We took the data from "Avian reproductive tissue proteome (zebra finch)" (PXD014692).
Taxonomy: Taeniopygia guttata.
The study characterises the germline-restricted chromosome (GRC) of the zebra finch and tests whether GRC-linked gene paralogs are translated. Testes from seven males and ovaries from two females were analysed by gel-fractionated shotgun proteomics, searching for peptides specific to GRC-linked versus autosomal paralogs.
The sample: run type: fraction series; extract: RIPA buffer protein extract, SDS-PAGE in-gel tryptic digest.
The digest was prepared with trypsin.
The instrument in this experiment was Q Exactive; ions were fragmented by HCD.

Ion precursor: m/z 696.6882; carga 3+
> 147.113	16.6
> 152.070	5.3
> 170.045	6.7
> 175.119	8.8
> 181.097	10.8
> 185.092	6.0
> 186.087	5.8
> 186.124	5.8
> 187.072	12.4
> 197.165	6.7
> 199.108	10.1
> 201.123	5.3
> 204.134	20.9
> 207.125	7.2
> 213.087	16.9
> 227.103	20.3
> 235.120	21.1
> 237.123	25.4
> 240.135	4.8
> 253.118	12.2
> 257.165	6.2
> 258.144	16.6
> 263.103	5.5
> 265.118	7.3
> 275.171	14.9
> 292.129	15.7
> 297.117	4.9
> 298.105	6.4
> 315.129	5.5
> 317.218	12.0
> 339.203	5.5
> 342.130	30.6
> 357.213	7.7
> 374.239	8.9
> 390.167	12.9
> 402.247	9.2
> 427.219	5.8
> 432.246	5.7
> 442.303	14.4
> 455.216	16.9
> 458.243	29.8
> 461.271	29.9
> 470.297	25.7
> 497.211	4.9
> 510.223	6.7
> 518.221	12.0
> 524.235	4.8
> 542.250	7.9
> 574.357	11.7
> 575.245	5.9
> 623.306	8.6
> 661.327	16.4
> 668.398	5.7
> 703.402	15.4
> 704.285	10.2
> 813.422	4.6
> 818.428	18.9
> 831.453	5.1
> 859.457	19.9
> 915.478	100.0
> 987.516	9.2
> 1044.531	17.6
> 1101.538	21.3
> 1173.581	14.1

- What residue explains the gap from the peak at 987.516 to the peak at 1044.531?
  Observed difference: 57.015. Matching residue: glycine (G). Residue mass: 57.021.

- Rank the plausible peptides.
  1. KIDLPEYQGEPDEISVQK (0.99)

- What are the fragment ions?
  y(1): 147.113
int. PD-CO: 185.092
int. QG: 186.087
int. GE: 187.072
int. PE-CO: 199.108
int. IS: 201.123
int. PD: 213.087
int. PE: 227.103
y(2)-NH3: 258.144
y(2): 275.171
int. YQ: 292.129
int. QGE-H2O: 297.117
int. QGE: 315.129
b(3)-H2O: 339.203
int. EPD: 342.130
b(3): 357.213
y(3): 374.239
int. PEY: 390.167
a(4): 442.303
int. DLPE: 455.216
y(8) 2+: 458.243
y(4): 461.271
b(4): 470.297
int. PEYQ: 518.221
int. PDEIS: 542.250
y(5): 574.357
int. PEYQG: 575.245
y(6): 703.402
int. PEYQGE: 704.285
y(7): 818.428
b(7): 859.457
y(8): 915.478
b(8): 987.516
b(9): 1044.531
y(10): 1101.538
b(10): 1173.581

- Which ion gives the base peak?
  Peak m/z 915.478 -> y(8): the last 8 residues (PDEISVQK), charge 1+.

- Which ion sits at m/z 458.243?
  Ion: y(8) 2+. m/z: 458.243. Corresponds to the last 8 residues (PDEISVQK), charge 2+.

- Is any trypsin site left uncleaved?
  1, after K1.

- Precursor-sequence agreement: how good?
  Taking 696.6880 as the calculated m/z, the error equals +0.2 ppm.